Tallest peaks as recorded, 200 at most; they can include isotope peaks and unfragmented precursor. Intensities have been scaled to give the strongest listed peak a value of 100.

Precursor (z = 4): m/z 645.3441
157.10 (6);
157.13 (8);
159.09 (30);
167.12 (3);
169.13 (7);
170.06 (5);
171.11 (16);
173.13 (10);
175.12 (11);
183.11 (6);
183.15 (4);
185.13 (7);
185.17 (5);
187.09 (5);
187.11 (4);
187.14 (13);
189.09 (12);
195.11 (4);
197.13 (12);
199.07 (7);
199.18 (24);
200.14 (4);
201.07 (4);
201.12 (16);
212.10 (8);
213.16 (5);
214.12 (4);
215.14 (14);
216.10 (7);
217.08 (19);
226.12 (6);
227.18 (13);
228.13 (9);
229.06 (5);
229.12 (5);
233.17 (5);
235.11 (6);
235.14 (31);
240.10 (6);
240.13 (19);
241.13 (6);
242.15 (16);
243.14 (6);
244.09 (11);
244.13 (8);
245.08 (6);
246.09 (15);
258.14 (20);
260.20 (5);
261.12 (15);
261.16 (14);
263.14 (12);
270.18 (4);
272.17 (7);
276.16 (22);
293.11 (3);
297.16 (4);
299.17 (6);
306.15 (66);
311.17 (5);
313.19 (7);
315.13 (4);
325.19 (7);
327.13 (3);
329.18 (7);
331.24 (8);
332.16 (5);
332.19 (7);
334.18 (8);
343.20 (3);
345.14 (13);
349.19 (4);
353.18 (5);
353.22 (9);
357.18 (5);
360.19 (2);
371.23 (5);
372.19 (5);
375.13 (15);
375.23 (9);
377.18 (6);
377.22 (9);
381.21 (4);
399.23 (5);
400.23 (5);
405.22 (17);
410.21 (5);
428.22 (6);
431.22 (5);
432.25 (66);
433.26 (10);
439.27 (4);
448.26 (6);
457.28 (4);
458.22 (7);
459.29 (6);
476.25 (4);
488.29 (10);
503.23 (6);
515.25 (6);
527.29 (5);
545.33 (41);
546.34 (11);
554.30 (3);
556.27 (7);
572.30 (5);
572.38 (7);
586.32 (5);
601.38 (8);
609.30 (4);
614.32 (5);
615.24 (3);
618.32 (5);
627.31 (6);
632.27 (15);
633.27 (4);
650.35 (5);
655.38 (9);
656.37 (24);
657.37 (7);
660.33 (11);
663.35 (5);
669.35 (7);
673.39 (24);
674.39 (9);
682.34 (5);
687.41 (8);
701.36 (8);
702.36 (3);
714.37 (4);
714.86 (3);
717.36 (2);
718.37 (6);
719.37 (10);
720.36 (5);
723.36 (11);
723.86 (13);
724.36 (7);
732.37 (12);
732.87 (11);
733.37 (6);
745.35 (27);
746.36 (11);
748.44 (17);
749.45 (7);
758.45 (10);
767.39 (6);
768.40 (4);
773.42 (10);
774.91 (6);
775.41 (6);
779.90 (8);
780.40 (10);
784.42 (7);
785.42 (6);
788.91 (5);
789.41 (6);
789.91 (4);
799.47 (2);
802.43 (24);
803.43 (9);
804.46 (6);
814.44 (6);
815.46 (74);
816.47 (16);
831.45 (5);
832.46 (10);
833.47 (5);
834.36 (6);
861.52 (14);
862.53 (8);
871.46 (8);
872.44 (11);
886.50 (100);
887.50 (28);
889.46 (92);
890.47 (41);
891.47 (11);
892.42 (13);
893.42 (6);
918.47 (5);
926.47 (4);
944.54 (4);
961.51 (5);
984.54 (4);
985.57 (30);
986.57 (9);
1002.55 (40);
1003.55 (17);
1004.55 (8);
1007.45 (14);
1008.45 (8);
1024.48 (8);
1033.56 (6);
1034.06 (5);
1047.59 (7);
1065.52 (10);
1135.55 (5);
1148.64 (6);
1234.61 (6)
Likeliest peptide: MNEKEIFDKVQTIISEQLGVEK (0.99)
Calculated monoisotopic mass: 2577.3360 Da; Precursor mass error: +4.4 ppm; Bonds covered: 18 of 21; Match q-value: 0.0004; Precursor neutral mass: 2577.347 Da
Peak identities: b2-NH3 (229.06) | b2 (246.09) | y2-H2O (258.14) | int(LGV) (270.18) | y2 (276.16) | int(QLG) (299.17) | int(VQT-H2O) (311.17) | int(SEQ-H2O) (327.13) | int(VQT) (329.18) | int(DKV) (343.20) | int(SEQ) (345.14) | int(KEI-H2O) (353.22) | int(KEI) (371.23) | int(NEK) (372.19) | b3 (375.13) | y3 (375.23) | int(LGVE) (399.23) | y4 (432.25) | int(KVQT) (457.28) | int(ISEQ) (458.22) | b4 (503.23) | y5 (545.33) | y5 iso1 (546.34) | b10-NH3++ (609.30) | b5-NH3 (615.24) | b5 (632.27) | b5 iso1 (633.27) | y6-H2O (655.38) | y6-NH3 (656.37) | y6-NH3 iso1 (657.37) | y6 (673.39) | a6 (717.36) | b12-H2O++ (723.36) | b12-NH3++ (723.86) | b12-NH3++ iso1 (724.36) | b12++ (732.37) | b12++ iso1 (732.87) | b12++ iso2 (733.37) | b6 (745.35) | b6 iso1 (746.36) | b13-H2O++ (779.90) | b13-NH3++ (780.40) | y7-H2O (784.42) | y7-H2O iso1 (785.42) | b13++ (788.91) | b13++ iso1 (789.41) | b13++ iso2 (789.91) | y7 (802.43) | y7 iso1 (803.43) | y8-H2O (871.46) | y8-NH3 (872.44) | y8 (889.46) | y8 iso1 (890.47) | y8 iso2 (891.47) | b7 (892.42) | b7 iso1 (893.42) | y9-H2O (984.54) | y9 (1002.55) | y9 iso1 (1003.55) | y9 iso2 (1004.55) | b8 (1007.45) | b8 iso1 (1008.45) | b9 (1135.55) | b10 (1234.61)

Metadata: Enzymatic digestion was performed using trypsin. Acquired on Q Exactive.